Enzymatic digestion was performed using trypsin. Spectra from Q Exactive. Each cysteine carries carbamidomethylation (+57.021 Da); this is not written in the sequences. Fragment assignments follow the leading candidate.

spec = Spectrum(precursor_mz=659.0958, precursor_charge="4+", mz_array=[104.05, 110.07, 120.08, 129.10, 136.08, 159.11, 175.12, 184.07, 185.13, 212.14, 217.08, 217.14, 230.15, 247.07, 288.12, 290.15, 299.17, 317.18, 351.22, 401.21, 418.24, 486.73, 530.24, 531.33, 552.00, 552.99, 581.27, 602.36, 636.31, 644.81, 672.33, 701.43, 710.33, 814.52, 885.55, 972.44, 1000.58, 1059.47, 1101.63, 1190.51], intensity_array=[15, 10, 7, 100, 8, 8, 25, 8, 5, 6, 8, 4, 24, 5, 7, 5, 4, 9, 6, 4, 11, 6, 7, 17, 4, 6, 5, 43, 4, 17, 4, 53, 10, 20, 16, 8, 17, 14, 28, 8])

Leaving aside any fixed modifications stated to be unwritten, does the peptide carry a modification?
The answer is no.

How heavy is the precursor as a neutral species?
2632.354 Da [(m/z − 1.00728) × 4].

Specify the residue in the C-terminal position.
That is arginine (R).

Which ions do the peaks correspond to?
104.05 imm(M); 110.07 imm(H); 136.08 imm(Y); 175.12 y(1); 185.13 internal AI; 212.14 b(2)-H2O; 217.08 internal TD; 230.15 b(2); 247.07 internal DM; 288.12 internal TDA; 290.15 y(2); 299.17 b(3)-H2O; 317.18 b(3); 351.22 y(6)^2; 418.24 y(3); 531.33 y(4); 581.27 internal PSTHAS; 602.36 y(5); 644.81 b(12)^2; 701.43 y(6); 710.33 b(13)^2; 814.52 y(7); 885.55 y(8); 1000.58 y(9); 1101.63 y(10)

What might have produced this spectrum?
TKSPSTHASYLDMITDAIVALKDR
Conf.: 98%
Other possibilities: none